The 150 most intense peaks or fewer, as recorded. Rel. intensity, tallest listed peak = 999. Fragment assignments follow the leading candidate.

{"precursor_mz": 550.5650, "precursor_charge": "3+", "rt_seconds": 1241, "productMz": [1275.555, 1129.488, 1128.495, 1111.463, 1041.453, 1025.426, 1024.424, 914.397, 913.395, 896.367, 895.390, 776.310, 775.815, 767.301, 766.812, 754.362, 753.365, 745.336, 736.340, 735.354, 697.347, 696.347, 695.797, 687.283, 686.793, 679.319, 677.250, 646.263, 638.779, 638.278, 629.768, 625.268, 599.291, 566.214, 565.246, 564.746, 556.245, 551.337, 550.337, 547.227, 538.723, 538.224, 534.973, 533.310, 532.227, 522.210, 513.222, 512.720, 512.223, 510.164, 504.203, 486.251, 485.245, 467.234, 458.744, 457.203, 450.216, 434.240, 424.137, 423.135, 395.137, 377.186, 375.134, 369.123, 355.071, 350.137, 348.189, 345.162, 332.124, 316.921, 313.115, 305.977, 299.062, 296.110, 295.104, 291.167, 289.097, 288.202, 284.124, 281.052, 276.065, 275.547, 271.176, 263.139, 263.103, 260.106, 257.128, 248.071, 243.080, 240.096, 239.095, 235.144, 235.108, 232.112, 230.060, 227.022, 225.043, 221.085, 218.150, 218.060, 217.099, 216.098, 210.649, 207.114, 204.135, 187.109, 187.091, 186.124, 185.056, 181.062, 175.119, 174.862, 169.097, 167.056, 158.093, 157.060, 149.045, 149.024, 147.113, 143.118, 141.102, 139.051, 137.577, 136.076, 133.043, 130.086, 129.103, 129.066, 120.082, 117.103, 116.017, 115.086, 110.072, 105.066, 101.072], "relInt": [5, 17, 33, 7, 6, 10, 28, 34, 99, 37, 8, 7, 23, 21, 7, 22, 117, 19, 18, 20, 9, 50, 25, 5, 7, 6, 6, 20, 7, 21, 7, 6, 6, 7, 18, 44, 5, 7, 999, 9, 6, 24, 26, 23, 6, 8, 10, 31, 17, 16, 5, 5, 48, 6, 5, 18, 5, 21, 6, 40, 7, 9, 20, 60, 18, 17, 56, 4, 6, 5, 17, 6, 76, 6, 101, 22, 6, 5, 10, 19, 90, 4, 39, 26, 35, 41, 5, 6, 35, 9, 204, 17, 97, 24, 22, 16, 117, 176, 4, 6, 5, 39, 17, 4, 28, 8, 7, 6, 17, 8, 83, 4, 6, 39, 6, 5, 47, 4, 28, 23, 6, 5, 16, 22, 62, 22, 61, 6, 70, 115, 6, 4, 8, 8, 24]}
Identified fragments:
147.113 y1 +K
204.135 y2 +G
291.167 y3 +S
348.189 y4 +G
485.245 y5 +H
599.291 y6 +N
696.347 y7 +P
753.365 y8 +G
377.186 y8^2+
913.395 y9 +C(cam)
457.203 y9^2+
1041.453 y10 +Q
1128.495 y11 +S
564.746 y11^2+
1275.555 y12 +F
638.278 y12^2+
695.797 y13^2+ +D
775.815 y14^2+ +C(cam)
260.106 b2 +VC(cam)
375.134 b3 +D
522.210 b4 +F
129.103 y1-H2O
130.086 y1-NH3
186.124 y2-H2O
187.109 y2-NH3
467.234 y5-H2O
679.319 y7-NH3
735.354 y8-H2O
736.340 y8-NH3
895.390 y9-H2O
896.367 y9-NH3
1024.424 y10-NH3
512.223 y10-H2O^2+
512.720 y10-NH3^2+
1111.463 y11-NH3
629.768 y12-NH3^2+
686.793 y13-H2O^2+
687.283 y13-NH3^2+
766.812 y14-H2O^2+
767.301 y14-NH3^2+
232.112 a2
332.124 internal DFS-H2O
350.137 internal DFS
423.135 internal C(cam)DF
510.164 internal C(cam)DFS
101.072 imm(Q)
110.072 imm(H)
120.082 imm(F)
133.043 imm(C(cam))
424.137 internal C(cam)DF isotope
486.251 y5 isotope
513.222 y10-NH3^2+ isotope
565.246 y11^2+ isotope
638.779 y12^2+ isotope
697.347 y7 isotope
754.362 y8 isotope
914.397 y9 isotope
1025.426 y10-NH3 isotope
Proposed peptides:
- VC(cam)DFSQC(cam)GPNHGSGK (very high)
Modified residues: carbamidomethylation on C2 and carbamidomethylation on C7
Precursor error: +0.6 ppm
Intensity explained: 32%
Bonds covered: 14 of 14
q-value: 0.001
Observed mass: 1648.673 Da

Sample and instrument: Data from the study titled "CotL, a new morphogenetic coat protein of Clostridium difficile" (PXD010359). Derived from Clostridioides difficile 630. Sample conditions: strain: 630; material: spores; extract: total spore proteins, urea 8 M. Protease used: trypsin. Which instrument and fragmentation? Q Exactive HF and HCD.